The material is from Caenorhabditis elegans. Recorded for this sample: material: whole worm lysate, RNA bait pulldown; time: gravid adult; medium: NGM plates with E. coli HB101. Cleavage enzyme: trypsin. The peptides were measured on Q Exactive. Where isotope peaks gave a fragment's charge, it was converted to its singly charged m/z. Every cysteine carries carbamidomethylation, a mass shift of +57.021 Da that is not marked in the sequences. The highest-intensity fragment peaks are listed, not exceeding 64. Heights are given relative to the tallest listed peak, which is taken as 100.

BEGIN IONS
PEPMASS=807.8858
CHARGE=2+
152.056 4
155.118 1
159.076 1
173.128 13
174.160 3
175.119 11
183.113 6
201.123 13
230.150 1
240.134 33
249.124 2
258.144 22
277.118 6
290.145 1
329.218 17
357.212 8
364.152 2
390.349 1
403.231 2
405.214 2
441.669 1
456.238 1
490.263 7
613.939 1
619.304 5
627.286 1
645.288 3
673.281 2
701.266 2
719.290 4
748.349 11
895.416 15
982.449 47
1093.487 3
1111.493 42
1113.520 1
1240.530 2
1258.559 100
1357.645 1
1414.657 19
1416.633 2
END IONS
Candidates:
  VTGVFESFEESIDR (99%)
PTMs: none
Theoretical neutral mass: 1613.7573 Da
Bonds covered: 12 of 13
Organism: Caenorhabditis elegans
Identified fragments: 1258.559 (y10), 982.449 (y8), 1111.493 (y9), 240.134 (b3-H2O), 258.144 (b3), 1414.657 (y12), 329.218 (a4), 895.416 (y7), 173.128 (a2), 201.123 (b2), 175.119 (y1), 748.349 (y6), 357.212 (b4), 490.263 (y4), 277.118 (int. FE), 183.113 (b2-H2O), 619.304 (y5), 1093.487 (y9-H2O), 405.214 (int. TGVF), 364.152 (int. FES), 403.231 (y3), 249.124 (int. FE-CO), 290.145 (y2), 1357.645 (y11), 230.150 (a3), 159.076 (int. TG)